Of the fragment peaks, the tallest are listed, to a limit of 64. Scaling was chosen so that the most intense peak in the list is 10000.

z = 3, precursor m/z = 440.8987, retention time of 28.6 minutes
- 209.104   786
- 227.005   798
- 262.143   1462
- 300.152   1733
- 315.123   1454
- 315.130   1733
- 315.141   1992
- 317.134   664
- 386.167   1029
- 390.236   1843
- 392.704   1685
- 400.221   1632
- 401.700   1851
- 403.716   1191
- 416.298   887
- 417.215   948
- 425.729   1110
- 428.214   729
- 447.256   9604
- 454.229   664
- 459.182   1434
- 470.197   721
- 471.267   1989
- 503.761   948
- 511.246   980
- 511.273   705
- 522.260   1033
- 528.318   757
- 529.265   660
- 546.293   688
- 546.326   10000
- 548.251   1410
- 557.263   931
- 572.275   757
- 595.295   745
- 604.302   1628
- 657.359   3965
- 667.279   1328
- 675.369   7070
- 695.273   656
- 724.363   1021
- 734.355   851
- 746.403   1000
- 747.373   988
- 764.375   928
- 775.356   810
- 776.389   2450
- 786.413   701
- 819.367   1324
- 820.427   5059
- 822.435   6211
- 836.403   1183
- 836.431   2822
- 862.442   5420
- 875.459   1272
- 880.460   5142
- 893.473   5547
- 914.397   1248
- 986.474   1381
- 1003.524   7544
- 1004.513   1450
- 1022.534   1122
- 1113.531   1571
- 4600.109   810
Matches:
1. LGEQAFEVGKDK: very high, 99%
Explained intensity: 53%
Precursor neutral mass: 1319.674 Da
Order not shown by the fragments: G2-E3, D11-K12
Annotated peaks:
- 262.143: y2+
- 300.152: b3+
- 315.130: GEQ internal
- 386.167: GEQA internal
- 390.236: y3+
- 400.221: a4+
- 428.214: b4+
- 447.256: y4+
- 511.273: y9++
- 528.318: y5-H2O+
- 546.326: y5+
- 595.295: y11-H2O++
- 604.302: y11++
- 657.359: y6-H2O+
- 675.369: y6+
- 747.373: a7+
- 775.356: b7+
- 822.435: y7+
- 875.459: y8-H2O+
- 893.473: y8+
- 1003.524: y9-H2O+
- 1004.513: y9-NH3+

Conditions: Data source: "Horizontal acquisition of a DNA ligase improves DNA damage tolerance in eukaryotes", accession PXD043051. The biological source of the sample is Adineta vaga. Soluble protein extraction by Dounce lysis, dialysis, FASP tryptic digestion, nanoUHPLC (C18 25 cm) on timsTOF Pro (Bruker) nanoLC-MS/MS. Protein cleavage by trypsin. Instrument = timsTOF Pro.